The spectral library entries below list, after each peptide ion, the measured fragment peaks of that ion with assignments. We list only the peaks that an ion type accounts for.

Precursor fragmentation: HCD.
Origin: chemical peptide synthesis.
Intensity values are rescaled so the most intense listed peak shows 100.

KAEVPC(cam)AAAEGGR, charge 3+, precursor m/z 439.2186
115.087 9 internal-AA-CO
133.043 9 imm(C(cam))
143.081 6 internal-AA
158.092 2 y(1)-NH3+
173.092 3 internal-AE-CO
175.119 3 y(1)+
200.601 4 y(4)-H2O++
201.087 5 internal-AE
230.096 3 internal-PC(cam)-CO
232.140 2 y(2)+
245.124 5 y(5)++
258.090 5 internal-PC(cam)
263.155 3 b(5)++
272.136 2 y(3)-NH3+
280.643 4 y(6)++
289.162 39 y(3)+
311.171 1 b(3)-H2O+
329.127 4 internal-PC(cam)A
343.170 10 b(6)++
378.689 10 b(7)++
400.164 3 internal-PC(cam)AA
400.194 4 y(4)-H2O+
400.255 3 a(4)+
410.240 2 b(4)-H2O+
414.207 7 b(8)++
418.204 57 y(4)+
428.250 38 b(4)+
444.703 13 y(9)++
449.727 3 b(9)++
471.199 1 internal-PC(cam)AAA
471.232 1 y(5)-H2O+
472.212 2 y(5)-NH3+
489.241 100 y(5)+
497.308 2 a(5)+
525.303 12 b(5)+
542.271 1 y(6)-H2O+
560.278 65 y(6)+
600.244 2 internal-PC(cam)AAAE
631.315 40 y(7)+
685.333 25 b(6)+
756.370 44 b(7)+
791.346 4 y(8)+
827.408 14 b(8)+
898.445 4 b(9)+
Probability correct: 0.99

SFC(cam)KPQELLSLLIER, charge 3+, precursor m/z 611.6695
120.081 2 imm(F)
133.043 4 imm(C(cam))
173.128 4 internal-LS-CO
175.119 5 y(1)+
201.123 6 internal-LS
207.113 51 a(2)+
227.175 3 internal-LL
235.108 20 b(2)+
289.133 9 internal-C(cam)K
304.161 8 y(2)+
314.208 2 internal-LLS
322.210 3 y(5)++
365.727 4 y(6)++
395.138 6 b(3)+
417.245 38 y(3)+
422.268 5 y(7)++
436.202 3 internal-FC(cam)K
439.197 16 b(7)++
468.245 3 internal-PQEL
486.734 4 b(8)-H2O++
487.229 4 b(8)-NH3++
495.739 34 b(8)++
523.233 4 b(4)+
530.330 60 y(4)+
543.277 3 b(9)-H2O++
552.281 15 b(9)++
581.329 5 internal-PQELL
582.659 3 y(14)+++
586.792 24 b(10)-H2O++
595.797 15 b(10)++
605.666 9 precursor-H2O+++
606.000 11 precursor-NH3+++
643.335 10 b(11)-H2O++
643.413 31 y(5)+
652.340 3 b(11)++
652.841 4 b(11)++ isotope
655.887 4 y(11)++
708.882 5 b(12)++
712.434 2 y(6)-H2O+
719.935 11 y(12)++
730.445 100 y(6)+
748.344 4 b(6)+
790.945 8 y(13)-H2O++
791.445 9 y(13)-NH3++
799.950 77 y(13)++
843.530 37 y(7)+
877.387 21 b(7)+
956.612 5 y(8)+
990.471 26 b(8)+
1103.555 6 b(9)+
1172.577 5 b(10)-H2O+
1190.587 3 b(10)+
1310.768 5 y(11)+
Probability correct: 0.99

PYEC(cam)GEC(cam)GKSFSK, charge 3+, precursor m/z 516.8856
102.054 14 imm(E)
120.079 19 imm(F)
129.102 98 y(1)-H2O+
130.085 35 y(1)-NH3+
133.043 42 imm(C(cam))
136.074 34 imm(Y)
147.113 50 y(1)+
233.128 100 a(2)+
234.141 34 y(2)+
261.122 42 b(2)+
347.100 20 internal-EC(cam)G
390.163 19 b(3)+
407.194 26 y(7)++
468.237 32 y(4)+
500.228 16 y(9)++
511.211 20 precursor-NH3+++
580.245 87 y(10)++
607.205 16 b(5)+
635.756 56 y(11)-H2O++
644.766 73 y(11)++
653.352 28 y(6)+
726.298 94 y(12)++
813.377 35 y(7)+
999.439 29 y(9)+
Probability correct: 0.99

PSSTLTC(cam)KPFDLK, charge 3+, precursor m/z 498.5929
120.081 5 imm(F)
129.102 72 y(1)-H2O+
130.086 17 y(1)-NH3+
133.043 7 imm(C(cam))
147.113 41 y(1)+
157.097 25 a(2)+
167.081 5 b(2)-H2O+
185.092 19 b(2)+
187.144 5 internal-TL-CO
215.138 5 internal-TL
242.186 11 y(2)-H2O+
254.114 11 b(3)-H2O+
258.108 14 internal-SST-H2O
260.197 100 y(2)+
262.085 11 internal-TC(cam)
276.119 6 internal-SST
289.132 18 internal-C(cam)K
310.176 5 y(5)++
355.161 14 b(4)-H2O+
360.155 36 internal-PFD
373.171 12 b(4)+
375.224 9 y(3)+
390.180 7 internal-TC(cam)K
454.234 6 y(7)++
458.262 8 a(5)+
468.245 10 b(5)-H2O+
473.239 11 internal-PFDL
486.256 10 b(5)+
488.250 10 internal-KPFD
504.762 8 y(8)++
522.292 5 y(4)+
561.306 10 y(9)++
569.293 8 b(6)-H2O+
601.336 8 y(5)-H2O+
602.824 5 y(10)-H2O++
611.827 9 y(10)++
617.791 17 b(11)++
619.344 72 y(5)+
655.344 19 y(11)++
689.854 7 y(12)-H2O++
698.860 40 y(12)++
747.445 12 y(6)+
907.469 15 y(7)+
1008.518 19 y(8)+
Probability correct: 0.99

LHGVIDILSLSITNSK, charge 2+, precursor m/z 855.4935
147.113 5 y(1)+
223.155 13 a(2)+
234.145 5 y(2)+
251.150 98 b(2)+
294.155 7 internal-HGV
308.172 31 b(3)+
348.188 6 y(3)+
379.245 14 a(4)+
407.239 47 b(4)+
449.237 18 y(4)+
520.323 27 b(5)+
562.322 5 y(5)+
635.352 22 b(6)+
649.349 23 y(6)+
748.438 26 b(7)+
762.438 12 y(7)+
798.951 60 y(15)++
846.490 20 precursor-H2O++
846.995 26 precursor-H2O++ isotope
849.468 35 y(8)+
861.518 23 b(8)+
948.557 7 b(9)+
962.547 28 y(9)+
1043.626 11 b(10)-H2O+
1075.634 19 y(10)+
1130.667 5 b(11)-H2O+
1190.662 45 y(11)+
1243.736 5 b(12)-H2O+
1303.746 48 y(12)+
1402.814 11 y(13)+
1459.834 100 y(14)+
Probability correct: 0.99

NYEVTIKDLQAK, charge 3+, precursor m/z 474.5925
129.102 4 y(1)-H2O+
136.076 4 imm(Y)
147.113 4 y(1)+
201.123 2 y(2)-NH3+
250.119 33 a(2)+
261.087 3 b(2)-NH3+
278.114 8 b(2)+
351.711 7 y(6)++
407.156 2 b(3)+
408.255 5 y(7)++
436.577 8 y(11)+++
458.777 40 y(8)++
468.591 5 precursor-H2O+++
468.918 21 precursor-NH3+++
499.306 2 y(9)-H2O++
508.311 61 y(9)++
563.827 25 y(10)-H2O++
572.832 100 y(10)++
574.319 9 y(5)+
654.364 40 y(11)++
702.416 3 y(6)+
916.541 2 y(8)+
Probability correct: 0.99